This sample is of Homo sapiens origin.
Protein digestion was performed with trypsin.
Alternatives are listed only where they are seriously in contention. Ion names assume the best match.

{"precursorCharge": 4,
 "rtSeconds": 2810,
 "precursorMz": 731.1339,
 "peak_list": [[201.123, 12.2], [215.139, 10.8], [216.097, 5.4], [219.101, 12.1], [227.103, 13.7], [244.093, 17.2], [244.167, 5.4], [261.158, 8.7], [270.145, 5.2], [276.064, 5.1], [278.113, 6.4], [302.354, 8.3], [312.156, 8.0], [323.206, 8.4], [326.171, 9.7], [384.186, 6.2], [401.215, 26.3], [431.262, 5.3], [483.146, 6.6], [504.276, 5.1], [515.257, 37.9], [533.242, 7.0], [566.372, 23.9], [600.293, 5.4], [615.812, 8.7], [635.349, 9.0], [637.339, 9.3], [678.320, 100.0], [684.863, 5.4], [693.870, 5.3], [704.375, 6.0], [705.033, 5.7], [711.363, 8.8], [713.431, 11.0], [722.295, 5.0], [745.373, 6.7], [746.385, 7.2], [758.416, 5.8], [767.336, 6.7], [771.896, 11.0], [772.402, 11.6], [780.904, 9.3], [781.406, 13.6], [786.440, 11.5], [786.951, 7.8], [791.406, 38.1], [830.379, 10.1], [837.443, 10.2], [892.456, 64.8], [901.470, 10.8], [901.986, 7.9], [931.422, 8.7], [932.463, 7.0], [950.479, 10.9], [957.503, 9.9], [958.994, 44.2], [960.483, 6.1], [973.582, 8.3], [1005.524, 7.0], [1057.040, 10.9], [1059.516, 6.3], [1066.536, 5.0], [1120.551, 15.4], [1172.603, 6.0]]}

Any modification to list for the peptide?
No, none to report.

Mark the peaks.
401.215 (y_3), 515.257 (y_4), 678.320 (y_5), 791.406 (y_6), 892.456 (y_7), 1005.524 (y_8), 1120.551 (y_9), 600.293 (b_5), 830.379 (b_7), 931.422 (b_8), 1059.516 (b_9), 1172.603 (b_10), 637.339 (b_11++), 693.870 (b_12++), 780.904 (b_14++), 837.443 (b_15++), 901.470 (b_16++), 958.994 (b_17++), 384.186 (y_3-NH3), 615.812 (y_10-H2O++), 684.863 (b_12-H2O++), 771.896 (b_14-H2O++), 772.402 (b_14-NH3++), 950.479 (b_17-NH3++), 1057.040 (b_19-H2O++), 201.123 (internal IS), 215.139 (internal IT), 216.097 (internal QD-CO), 227.103 (internal PE), 244.093 (internal QD), 278.113 (internal YN), 781.406 (b_14++ iso1)

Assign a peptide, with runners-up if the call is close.
KVEQDTETKITISSLQDLTLYNPER
Chance of being right: 99%

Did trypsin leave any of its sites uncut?
2, namely after K1 and K9.

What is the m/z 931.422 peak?
Ion: b_8. m/z: 931.422. Corresponds to the first 8 residues (KVEQDTET), charge 1+.